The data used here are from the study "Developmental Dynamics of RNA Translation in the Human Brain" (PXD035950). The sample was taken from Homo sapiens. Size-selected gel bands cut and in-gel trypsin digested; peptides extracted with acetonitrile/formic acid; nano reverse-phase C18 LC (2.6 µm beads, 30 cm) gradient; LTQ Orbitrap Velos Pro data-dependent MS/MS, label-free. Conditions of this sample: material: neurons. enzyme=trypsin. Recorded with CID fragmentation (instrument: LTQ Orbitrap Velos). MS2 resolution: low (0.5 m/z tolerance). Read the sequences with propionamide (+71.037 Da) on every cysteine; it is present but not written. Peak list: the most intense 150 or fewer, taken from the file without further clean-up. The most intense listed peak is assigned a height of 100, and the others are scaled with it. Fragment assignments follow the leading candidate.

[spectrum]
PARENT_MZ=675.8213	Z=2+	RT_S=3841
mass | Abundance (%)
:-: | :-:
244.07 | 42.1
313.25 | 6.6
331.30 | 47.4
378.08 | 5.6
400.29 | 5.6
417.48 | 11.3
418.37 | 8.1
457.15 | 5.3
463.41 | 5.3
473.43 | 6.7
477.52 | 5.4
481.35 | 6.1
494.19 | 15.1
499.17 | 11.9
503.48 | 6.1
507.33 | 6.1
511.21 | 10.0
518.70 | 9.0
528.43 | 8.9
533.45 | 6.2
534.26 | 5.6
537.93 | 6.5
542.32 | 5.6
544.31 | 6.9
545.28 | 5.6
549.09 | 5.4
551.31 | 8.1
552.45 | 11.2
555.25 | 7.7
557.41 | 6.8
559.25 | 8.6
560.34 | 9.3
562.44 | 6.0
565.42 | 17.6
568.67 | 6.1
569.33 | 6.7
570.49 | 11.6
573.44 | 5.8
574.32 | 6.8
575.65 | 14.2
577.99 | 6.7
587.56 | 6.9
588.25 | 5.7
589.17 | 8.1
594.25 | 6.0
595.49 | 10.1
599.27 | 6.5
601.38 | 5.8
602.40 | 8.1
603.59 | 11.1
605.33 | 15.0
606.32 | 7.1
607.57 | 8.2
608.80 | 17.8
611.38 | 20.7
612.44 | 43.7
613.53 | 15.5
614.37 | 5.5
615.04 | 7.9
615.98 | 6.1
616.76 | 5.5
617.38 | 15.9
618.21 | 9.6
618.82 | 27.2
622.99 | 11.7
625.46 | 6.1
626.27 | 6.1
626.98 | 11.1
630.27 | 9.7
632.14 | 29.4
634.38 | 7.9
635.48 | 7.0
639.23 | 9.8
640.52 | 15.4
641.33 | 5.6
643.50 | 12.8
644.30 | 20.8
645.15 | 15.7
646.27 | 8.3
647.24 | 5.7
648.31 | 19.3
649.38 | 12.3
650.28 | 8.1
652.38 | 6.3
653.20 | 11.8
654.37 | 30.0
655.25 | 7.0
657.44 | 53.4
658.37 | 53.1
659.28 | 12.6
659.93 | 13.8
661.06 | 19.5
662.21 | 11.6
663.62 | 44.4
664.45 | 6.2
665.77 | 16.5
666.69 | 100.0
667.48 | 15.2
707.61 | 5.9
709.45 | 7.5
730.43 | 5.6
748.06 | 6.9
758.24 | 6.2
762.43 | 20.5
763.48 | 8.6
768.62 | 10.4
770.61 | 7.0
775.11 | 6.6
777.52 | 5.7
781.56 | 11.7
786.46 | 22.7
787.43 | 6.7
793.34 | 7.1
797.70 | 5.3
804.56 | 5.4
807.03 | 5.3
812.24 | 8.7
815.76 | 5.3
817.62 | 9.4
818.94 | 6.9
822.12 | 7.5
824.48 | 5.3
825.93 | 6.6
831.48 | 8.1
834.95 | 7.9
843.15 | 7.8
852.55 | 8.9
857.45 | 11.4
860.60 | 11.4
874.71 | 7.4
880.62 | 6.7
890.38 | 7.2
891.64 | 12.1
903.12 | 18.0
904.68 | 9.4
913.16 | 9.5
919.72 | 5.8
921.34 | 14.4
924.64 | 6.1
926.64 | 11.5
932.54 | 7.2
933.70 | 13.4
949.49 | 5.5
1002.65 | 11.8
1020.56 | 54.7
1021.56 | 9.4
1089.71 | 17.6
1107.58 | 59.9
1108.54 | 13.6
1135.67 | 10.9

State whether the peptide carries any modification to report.
Nope.

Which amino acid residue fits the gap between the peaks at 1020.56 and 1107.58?
It works out to 87.02, which fits serine (S) (residue mass 87.03).

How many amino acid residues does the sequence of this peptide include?
Length: 13 residues.

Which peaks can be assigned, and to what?
y2 244.07; y3 331.30; b5-H2O 481.35; y4 494.19; b6-H2O 552.45; y5 565.42; b7 657.44; parent-H2O 2+ 666.69; y7 781.56; b8 786.46; b8 isotope 787.43; y8 852.55; b9 857.45; b10 1020.56; b10 isotope 1021.56; b11 1107.58; b11 isotope 1108.54

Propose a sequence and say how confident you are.
LAGAWASEAYSPQ, very strong

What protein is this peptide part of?
Cytochrome c oxidase subunit 7A2-like, mitochondrial (COX7A2L, O14548), residues 12 to 24.